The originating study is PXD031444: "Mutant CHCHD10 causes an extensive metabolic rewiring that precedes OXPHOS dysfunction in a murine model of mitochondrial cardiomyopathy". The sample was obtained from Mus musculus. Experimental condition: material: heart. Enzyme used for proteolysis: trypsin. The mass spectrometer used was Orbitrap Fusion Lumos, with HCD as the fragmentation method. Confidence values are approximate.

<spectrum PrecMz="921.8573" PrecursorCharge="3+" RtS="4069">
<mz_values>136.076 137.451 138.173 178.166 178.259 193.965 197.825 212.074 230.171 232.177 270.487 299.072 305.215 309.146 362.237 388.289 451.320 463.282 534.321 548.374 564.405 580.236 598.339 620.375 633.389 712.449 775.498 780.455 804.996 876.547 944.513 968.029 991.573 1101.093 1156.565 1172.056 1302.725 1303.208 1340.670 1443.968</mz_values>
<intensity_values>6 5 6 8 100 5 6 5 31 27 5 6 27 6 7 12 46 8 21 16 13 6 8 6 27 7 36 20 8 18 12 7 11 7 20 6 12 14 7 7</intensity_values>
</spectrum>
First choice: [TMTpro]-GTAVFTC[Carbamidomethyl]DIAK[TMTpro]DTPNIK[TMTpro], probability 0.99
PTMs: a TMTpro tag on the N-terminus, carbamidomethylation on C7, a TMTpro tag on K11 and a TMTpro tag on K17
Mass error: +1.5 ppm
Matched intensity: 46%
Bonds covered: 12 of 16
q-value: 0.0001
Source protein: Titin (Ttn, A2ASS6)
Protein positions: 13110-13126
Protein's organism: Mus musculus
Order not fixed by the main ion series: T6-D8, I9-A10, P14-N15
Labelled peaks: 305.22 is whole tag; 362.24 is b1; 451.32 is y1; 463.28 is b2; 534.32 is b3; 564.41 is y2; 633.39 is b4; 712.45 is y7^2; 775.50 is y4; 780.46 is b5; 876.55 is y5; 944.51 is b12^2; 991.57 is y6; 1156.57 is b8; 1340.67 is b10